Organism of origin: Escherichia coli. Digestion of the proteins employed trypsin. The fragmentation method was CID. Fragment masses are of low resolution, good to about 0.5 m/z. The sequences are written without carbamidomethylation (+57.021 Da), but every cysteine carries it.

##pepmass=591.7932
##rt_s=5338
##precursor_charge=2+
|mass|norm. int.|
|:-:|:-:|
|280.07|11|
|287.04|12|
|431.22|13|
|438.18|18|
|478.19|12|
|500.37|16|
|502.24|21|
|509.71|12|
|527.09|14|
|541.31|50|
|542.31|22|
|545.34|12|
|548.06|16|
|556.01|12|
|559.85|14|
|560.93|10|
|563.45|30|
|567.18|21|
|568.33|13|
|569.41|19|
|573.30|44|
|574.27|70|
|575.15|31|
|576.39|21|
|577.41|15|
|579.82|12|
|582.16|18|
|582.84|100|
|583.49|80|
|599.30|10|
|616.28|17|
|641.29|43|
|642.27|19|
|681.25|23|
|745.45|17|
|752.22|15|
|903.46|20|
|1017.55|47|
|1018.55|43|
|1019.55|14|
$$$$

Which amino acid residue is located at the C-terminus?
Residue: phenylalanine (F).

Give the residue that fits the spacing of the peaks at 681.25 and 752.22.
The step is 70.97; alanine (A) has residue mass 71.04 and matches it.

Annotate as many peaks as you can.
582.84: precursor-H2O^2, 1017.55: b10, 681.25: y6, 502.24: b5, 567.18: y5, 903.46: b9, 438.18: y4, 745.45: b7, 616.28: b6, 752.22: y7, 431.22: b4, 280.07: y2, 599.30: b6-NH3

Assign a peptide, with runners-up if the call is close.
LLGFANEGTNF
Est. probability: 0.99

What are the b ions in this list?
b4, b5, b6, b7, b9 and b10.

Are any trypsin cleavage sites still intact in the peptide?
The peptide contains none.

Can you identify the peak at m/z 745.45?
The signal at m/z 745.45 corresponds to b7, namely the first 7 residues (LLGFANE), charge 1+.